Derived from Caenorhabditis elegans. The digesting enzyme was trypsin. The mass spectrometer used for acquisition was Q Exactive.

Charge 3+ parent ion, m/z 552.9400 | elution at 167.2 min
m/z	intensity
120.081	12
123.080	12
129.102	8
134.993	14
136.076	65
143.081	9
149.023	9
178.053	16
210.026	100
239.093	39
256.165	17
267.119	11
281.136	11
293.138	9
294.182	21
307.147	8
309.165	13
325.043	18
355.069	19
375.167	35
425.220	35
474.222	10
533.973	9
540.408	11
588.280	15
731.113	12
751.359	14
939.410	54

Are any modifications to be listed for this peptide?
No, nothing to report.

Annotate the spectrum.
ion	m/z
imm(F)	120.081
y(1)-H2O	129.102
imm(Y)	136.076
b(2)	143.081
b(3)	256.165
y(2)	294.182
y(3)	425.220
y(4)	588.280
y(5)	751.359
y(7)	939.410

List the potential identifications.
AALLSYVGMYYMFK [0.90]